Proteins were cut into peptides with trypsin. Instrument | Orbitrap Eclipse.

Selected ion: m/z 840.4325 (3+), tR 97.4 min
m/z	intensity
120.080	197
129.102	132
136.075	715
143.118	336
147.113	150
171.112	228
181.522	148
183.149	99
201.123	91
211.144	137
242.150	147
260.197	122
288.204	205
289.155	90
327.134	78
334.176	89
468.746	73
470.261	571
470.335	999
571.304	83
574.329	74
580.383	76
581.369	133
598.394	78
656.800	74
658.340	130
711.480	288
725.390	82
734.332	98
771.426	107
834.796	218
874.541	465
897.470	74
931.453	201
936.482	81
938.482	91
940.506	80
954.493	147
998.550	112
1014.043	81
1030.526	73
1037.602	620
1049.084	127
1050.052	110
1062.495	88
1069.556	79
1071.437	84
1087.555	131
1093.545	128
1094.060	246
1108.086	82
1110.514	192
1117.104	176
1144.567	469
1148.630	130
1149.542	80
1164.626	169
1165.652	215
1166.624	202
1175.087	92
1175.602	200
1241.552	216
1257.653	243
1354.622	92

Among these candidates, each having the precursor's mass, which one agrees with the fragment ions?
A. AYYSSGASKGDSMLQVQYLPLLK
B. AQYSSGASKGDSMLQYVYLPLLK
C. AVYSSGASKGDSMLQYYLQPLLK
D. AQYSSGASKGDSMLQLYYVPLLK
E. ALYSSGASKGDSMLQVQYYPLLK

C, AVYSSGASKGDSMLQYYLQPLLK.

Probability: 99%
Assignments:
y1: 147.113
y2: 260.197
y4: 470.335
y5: 598.394
y6: 711.480
y7: 874.541
y8: 1037.602
y9: 1165.652
y19(2+): 1050.052
y20(2+): 1093.545
y21(2+): 1175.087
b2: 171.112
b3: 334.176
b12: 1110.514
b13: 1241.552
b14: 1354.622
y1-H2O: 129.102
y5-NH3: 581.369
y9-NH3: 1148.630
a2: 143.118
int PL-CO: 183.149
int PL: 211.144
int LQ: 242.150
int YY: 327.134
imm(Y): 136.075
Likely interfering peptide: VTANPLEATGPLVIGGVC(+57.02)ISTPPEK/3 at m/z 840.79, with b2 201.123, y4 470.261, y6 658.340, y7 771.426, b9 897.470, y8 931.453, b10 954.493, y9 1030.526, y11 1144.567, b12 1164.626, y12 1257.653